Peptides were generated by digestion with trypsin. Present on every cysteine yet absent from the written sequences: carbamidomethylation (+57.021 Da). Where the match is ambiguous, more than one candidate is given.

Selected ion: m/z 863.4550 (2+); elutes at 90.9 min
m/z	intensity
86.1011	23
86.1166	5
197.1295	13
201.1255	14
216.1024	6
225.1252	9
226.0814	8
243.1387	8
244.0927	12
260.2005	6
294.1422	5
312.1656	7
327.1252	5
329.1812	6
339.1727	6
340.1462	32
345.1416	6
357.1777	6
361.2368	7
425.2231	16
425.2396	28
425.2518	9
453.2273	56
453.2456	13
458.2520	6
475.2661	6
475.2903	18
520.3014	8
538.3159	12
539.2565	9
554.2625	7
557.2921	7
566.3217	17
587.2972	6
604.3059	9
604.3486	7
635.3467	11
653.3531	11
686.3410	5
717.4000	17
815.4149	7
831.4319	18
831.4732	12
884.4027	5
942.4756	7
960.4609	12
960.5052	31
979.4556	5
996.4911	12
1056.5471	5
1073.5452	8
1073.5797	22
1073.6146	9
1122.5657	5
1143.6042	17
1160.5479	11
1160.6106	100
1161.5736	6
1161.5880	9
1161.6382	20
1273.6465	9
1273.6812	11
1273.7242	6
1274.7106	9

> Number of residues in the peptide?
Number of residues: 15.

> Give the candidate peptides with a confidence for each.
#1 (-17.03)-QLDLISLENLENTLK, probability 99%

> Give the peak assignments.
y2 +LK: 260.2005
y4 +NT: 475.2903
y6 +LE: 717.4000
y7 +N: 831.4732
y8 +E: 960.5052
y9 +L: 1073.5797
y10 +S: 1160.6106
y11 +I: 1273.6812
b2 +(-17.03)-QL: 225.1252
b3 +D: 340.1462
b4 +L: 453.2273
b5 +I: 566.3217
b6 +S: 653.3531
y4-NH3: 458.2520
y5-NH3: 587.2972
y8-H2O: 942.4756
y9-NH3: 1056.5471
y10-NH3: 1143.6042
b6-H2O: 635.3467
a2: 197.1295
a4: 425.2396
int. IS: 201.1255
int. EN-H2O: 226.0814
int. EN: 244.0927
int. NTL: 329.1812
int. ENT: 345.1416
int. LEN: 357.1777

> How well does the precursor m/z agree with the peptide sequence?
The error is -14.0 ppm, given a calculated m/z of 863.4671.

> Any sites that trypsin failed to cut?
Missed cleavages: none.